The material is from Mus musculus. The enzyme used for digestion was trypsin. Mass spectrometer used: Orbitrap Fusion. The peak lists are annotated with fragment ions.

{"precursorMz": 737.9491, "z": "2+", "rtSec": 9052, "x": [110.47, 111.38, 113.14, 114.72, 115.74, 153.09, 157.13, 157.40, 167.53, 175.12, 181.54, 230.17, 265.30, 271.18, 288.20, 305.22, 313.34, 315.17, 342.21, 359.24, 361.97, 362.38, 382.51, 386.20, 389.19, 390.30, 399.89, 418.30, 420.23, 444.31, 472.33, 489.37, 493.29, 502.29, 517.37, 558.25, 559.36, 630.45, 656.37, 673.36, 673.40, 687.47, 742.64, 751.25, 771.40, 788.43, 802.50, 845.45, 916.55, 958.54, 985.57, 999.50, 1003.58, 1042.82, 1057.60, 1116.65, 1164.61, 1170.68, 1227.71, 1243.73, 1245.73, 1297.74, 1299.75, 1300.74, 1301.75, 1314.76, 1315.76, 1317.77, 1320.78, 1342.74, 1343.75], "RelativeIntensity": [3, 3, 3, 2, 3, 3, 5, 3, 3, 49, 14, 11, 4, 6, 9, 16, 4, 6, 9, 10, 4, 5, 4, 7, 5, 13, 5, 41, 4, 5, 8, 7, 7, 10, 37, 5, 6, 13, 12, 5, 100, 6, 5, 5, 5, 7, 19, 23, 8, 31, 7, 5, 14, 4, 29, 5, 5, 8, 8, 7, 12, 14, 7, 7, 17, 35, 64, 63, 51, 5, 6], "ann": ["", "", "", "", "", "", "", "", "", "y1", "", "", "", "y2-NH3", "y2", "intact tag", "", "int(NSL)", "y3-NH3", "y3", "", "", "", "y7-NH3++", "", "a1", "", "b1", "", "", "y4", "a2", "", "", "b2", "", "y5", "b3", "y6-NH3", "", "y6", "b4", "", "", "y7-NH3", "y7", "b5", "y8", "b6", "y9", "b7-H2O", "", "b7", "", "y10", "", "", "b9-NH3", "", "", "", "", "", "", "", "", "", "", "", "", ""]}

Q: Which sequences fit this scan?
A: (tmtpro)-LVLGDNSLAIR
Assignment confidence: 99%
Other possibilities: none close

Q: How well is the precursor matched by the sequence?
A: Calculated m/z: 737.9493; error: -0.2 ppm.

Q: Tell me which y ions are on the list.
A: y1, y2, y3, y4, y5, y6, y7, y8, y9 and y10.